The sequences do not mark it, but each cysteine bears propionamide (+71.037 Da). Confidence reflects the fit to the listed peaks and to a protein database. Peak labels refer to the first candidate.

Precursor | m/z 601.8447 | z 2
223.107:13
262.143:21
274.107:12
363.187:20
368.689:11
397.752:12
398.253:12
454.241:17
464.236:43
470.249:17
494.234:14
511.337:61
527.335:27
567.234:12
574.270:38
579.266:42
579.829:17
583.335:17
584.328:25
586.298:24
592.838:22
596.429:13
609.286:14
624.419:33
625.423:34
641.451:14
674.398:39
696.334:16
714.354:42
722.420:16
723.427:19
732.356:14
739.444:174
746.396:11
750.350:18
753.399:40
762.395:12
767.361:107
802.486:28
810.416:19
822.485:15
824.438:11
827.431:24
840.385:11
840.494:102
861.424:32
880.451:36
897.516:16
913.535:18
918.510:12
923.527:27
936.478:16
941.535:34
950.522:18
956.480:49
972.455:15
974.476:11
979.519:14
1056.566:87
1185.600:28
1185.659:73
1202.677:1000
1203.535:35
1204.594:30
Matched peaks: y2 (262.143); y3 (363.187); y4 (464.236); y5 (579.266); y8 (918.510); b3 (398.253); b4 (511.337); b5 (624.419); b6 (739.444); b7 (840.494); b8 (941.535); b9 (1056.566); b6-NH3 (722.420); b7-H2O (822.485); b8-H2O (923.527); parent-H2O^2 (592.838); parent (1202.677)
Best hit: RQLLLDTTDK (very high)
Modified residues: none | Formula: C51H91N15O18 | Error: +6.8 ppm | Intensity explained: 60% | Bond coverage: 8 of 9 | Organism: Homo sapiens | Observed mass: 1201.675 Da | Stretches of unproven order: R1-Q2

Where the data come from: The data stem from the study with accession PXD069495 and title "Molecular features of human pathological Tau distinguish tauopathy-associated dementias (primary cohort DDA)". Source species: Homo sapiens. Pathological Tau was isolated from post-mortem brains of people with different tauopathies (Alzheimer disease, familial AD, chronic traumatic encephalopathy, corticobasal degeneration, Pick's disease, progressive supranuclear palsy, dementia with Lewy bodies) and healthy controls to map disease-specific post-translational modifications. This subset holds data-dependent acquisition runs of sarkosyl-insoluble Tau fractions from Alzheimer disease and chronic traumatic encephalopathy cases. Sample details: material: cerebral cortex; clinical group: chronic traumatic encephalopathy; extract: sarkosyl-insoluble fraction. Digestion: trypsin. The spectra were recorded on timsTOF Pro.